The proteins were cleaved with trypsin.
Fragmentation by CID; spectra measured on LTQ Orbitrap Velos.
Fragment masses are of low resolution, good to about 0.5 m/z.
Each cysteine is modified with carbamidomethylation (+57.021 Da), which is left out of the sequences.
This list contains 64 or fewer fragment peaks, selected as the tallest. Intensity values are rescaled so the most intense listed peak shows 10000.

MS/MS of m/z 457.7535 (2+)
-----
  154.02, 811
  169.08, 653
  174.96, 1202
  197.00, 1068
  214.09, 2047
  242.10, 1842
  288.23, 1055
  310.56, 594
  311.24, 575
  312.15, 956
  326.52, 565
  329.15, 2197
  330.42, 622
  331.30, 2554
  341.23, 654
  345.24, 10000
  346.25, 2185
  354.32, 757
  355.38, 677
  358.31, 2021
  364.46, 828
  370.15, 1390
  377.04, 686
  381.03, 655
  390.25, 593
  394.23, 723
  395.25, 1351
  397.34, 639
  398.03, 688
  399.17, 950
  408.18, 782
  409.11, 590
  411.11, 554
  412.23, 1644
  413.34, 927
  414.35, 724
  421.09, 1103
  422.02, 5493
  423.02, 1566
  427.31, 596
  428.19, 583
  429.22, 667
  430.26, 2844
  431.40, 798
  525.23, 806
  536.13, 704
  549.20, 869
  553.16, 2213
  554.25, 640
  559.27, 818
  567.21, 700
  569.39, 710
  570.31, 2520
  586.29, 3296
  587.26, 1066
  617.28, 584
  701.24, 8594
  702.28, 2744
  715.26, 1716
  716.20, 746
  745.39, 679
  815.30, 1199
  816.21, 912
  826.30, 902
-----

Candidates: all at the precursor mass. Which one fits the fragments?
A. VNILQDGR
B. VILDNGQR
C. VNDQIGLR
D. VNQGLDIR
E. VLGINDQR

Candidate C, VNDQIGLR.

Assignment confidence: 99%
Matched peaks: 345.24 y3, 701.24 y6, 586.29 y5, 702.28 y6 iso1, 570.31 b5, 553.16 b5-NH3, 329.15 b3, 214.09 b2, 174.96 y1, 815.30 y7, 197.00 b2-NH3, 587.26 y5 iso1, 288.23 y2, 312.15 b3-NH3, 408.18 y7++, 569.39 y5-NH3, 429.22 a4, 554.25 b5-NH3 iso1, 311.24 b3-H2O